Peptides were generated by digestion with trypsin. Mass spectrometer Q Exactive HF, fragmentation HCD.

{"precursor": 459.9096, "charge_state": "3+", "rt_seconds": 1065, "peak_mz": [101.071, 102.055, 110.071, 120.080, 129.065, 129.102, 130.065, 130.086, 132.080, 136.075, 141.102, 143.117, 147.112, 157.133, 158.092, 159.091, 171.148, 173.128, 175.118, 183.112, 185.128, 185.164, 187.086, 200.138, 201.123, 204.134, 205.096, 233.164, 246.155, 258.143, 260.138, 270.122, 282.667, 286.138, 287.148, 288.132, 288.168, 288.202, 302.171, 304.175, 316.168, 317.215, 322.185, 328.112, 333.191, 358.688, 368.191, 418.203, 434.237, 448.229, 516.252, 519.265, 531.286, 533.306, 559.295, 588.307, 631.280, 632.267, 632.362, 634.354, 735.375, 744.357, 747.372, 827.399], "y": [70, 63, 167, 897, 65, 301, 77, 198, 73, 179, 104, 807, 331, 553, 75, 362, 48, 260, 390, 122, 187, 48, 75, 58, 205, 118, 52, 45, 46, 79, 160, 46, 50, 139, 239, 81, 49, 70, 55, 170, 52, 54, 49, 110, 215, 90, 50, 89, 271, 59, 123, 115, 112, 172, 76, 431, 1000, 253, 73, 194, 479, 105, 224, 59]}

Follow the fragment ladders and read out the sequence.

In neutral form, the 3+ precursor at m/z 459.9096 has a mass of 1376.707 Da.

y ions read from the C-terminal end; the starting point is water plus a proton (19.018):
y1 147.112: +128.094 = K
y2 333.191: +186.079 = W
y3 434.237: +101.046 = T
y4 533.306: +99.069 = V
y5 634.354: +101.048 = T
Whole peptide (MH+) minus the last y ion: 743.36 = residues left unassigned

b series read N-terminus first; origin at a proton (1.007):
b2 304.175: +303.168 = perhaps F + R (order unknown)
b4 516.252: +212.077 = perhaps D + P (order unknown)
b5 631.280: +115.028 = D
b6 744.357: +113.077 = L/I

Together the steps give <gap 303.168><gap 212.077>DLTVTWK, with each open stretch written as its mass. Each L may be isoleucine.

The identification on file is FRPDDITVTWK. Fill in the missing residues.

303.168 Da is FR, whose residues add up to 303.170.
212.077 Da is PD, whose residues add up to 212.080.
Calculated mass 1376.709 Da; observed 1376.707 Da.

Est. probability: 0.99
Fragment ions:
mz,ion
147.112,y1 +K
333.191,y2 +W
434.237,y3 +T
533.306,y4 +V
634.354,y5 +T
304.175,b2 +FR
516.252,b4 +PD
631.280,b5 +D
744.357,b6 +I
129.102,y1-H2O
130.086,y1-NH3
287.148,b2-NH3
827.399,b7-H2O
302.171,internal-TVT
328.112,internal-PDD
120.080,imm. F
159.091,imm. W